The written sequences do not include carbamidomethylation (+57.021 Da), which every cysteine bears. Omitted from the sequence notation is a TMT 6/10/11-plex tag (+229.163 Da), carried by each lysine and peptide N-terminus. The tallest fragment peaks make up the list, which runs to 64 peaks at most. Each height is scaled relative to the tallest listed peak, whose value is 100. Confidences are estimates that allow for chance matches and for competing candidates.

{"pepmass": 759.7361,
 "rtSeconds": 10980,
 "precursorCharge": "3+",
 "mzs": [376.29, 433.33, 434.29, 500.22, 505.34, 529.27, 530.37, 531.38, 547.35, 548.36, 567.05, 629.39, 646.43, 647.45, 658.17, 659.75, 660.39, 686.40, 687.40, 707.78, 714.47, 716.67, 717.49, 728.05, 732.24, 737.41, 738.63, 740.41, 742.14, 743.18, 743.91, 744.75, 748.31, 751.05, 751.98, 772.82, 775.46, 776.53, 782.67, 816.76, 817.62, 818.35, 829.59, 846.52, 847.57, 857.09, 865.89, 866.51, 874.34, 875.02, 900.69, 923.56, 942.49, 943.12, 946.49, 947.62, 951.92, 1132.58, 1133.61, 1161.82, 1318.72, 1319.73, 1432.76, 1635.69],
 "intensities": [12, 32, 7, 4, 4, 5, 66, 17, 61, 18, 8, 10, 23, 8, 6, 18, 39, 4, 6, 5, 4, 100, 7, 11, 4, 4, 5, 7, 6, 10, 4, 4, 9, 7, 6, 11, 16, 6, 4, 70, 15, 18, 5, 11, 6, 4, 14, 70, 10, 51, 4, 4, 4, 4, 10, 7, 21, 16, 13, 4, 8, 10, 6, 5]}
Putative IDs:
* DVTGNTEWWLAEVNGK, confident, 99%
PTMs: only the fixed ones
Molecular formula: C97[13C]8H159N23[15N]2O31
Calculated monoisotopic mass: 2276.1843 Da
Mass error: +1.0 ppm
Matched intensity: 62%
Bond coverage: 9 of 15
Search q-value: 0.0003
Taxon: Homo sapiens
Measured neutral mass: 2276.186 Da
Order not shown by the fragments: D1-E7
Fragment annotation:
- y1, 376.29
- y2, 433.33
- y2 iso1, 434.29
- y3-H2O, 529.27
- y3-NH3, 530.37
- y3-NH3 iso1, 531.38
- y3, 547.35
- y3 iso1, 548.36
- b8 2+, 567.05
- y4-NH3, 629.39
- y4, 646.43
- y4 iso1, 647.45
- b9 2+, 659.75
- b10 2+, 716.67
- b11-H2O 2+, 743.18
- y5, 775.46
- y5 iso1, 776.53
- b12 2+, 816.76
- y6, 846.52
- y6 iso1, 847.57
- b13-H2O 2+, 857.09
- b13 2+, 865.89
- b7, 946.49
- b7 iso1, 947.62
- b15 2+, 951.92
- b8, 1132.58
- b8 iso1, 1133.61
- b9, 1318.72

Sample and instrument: Source species: Homo sapiens. Sample details: run type: fraction series; strain: Jurkat; material: cells; health: T-cell acute lymphoblastic leukemia cell line; time: 4 hours; tmt channels: vehicle (DMSO) x3, ALV1 1 µM, ALV2 1 µM; fraction: 10. For digestion, trypsin was used. Instrument: Orbitrap Fusion Lumos, CID. Fragment tolerance: 0.5 m/z.